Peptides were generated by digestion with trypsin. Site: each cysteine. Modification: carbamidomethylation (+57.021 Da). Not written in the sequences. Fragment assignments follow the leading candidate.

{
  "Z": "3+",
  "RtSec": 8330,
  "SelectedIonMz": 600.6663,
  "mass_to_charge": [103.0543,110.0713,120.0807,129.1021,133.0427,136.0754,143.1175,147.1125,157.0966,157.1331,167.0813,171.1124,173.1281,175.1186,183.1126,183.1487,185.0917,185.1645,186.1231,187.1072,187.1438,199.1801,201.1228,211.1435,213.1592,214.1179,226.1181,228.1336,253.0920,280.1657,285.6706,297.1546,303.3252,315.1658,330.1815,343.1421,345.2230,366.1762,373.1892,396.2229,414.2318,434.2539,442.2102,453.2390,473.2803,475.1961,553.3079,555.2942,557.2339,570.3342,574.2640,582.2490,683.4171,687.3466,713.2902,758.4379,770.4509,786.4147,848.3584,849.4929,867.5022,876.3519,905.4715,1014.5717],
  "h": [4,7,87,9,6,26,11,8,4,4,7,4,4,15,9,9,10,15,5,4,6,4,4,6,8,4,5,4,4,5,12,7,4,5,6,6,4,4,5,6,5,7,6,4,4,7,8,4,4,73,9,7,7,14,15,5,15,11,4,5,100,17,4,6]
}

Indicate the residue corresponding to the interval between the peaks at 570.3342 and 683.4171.
A difference of 113.0829 is observed; it matches leucine or isoleucine (L/I), residue mass 113.0841.

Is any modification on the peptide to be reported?
No modification to report.

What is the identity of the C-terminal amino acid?
Arginine, R.

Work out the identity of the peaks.
imm(F): 120.0807
imm(C(cam)): 133.0427
int AV-CO: 143.1175
int PS-CO: 157.0966
int PS-H2O: 167.0813
int AV: 171.1124
int SI-CO: 173.1281
y1+: 175.1186
int SI-H2O: 183.1126
int IP-CO: 183.1487
int PS: 185.0917
a2+: 185.1645
int NV-CO: 186.1231
int SI: 201.1228
int IP: 211.1435
b2+: 213.1592
int NV: 214.1179
int PQ: 226.1181
int IN: 228.1336
y5++: 285.6706
int PQA: 297.1546
int SIN: 315.1658
y3+: 345.2230
b3+: 373.1892
int PQAV: 396.2229
int SINV: 414.2318
y8++: 434.2539
b4-H2O+: 442.2102
y4+: 473.2803
int CSIN: 475.1961
y5-NH3+: 553.3079
b5-H2O+: 555.2942
y5+: 570.3342
y6+: 683.4171
b6+: 687.3466
y7+: 770.4509
b7+: 786.4147
y8-H2O+: 849.4929
y8+: 867.5022
y9+: 1014.5717

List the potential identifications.
VICSINVFPSIPQAVR - 99%

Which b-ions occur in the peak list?
b2, b3, b6 and b7.

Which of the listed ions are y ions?
y1, y3, y4, y5, y6, y7, y8 and y9.

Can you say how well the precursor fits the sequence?
The deviation from the calculated m/z of 600.6661 is +0.4 ppm.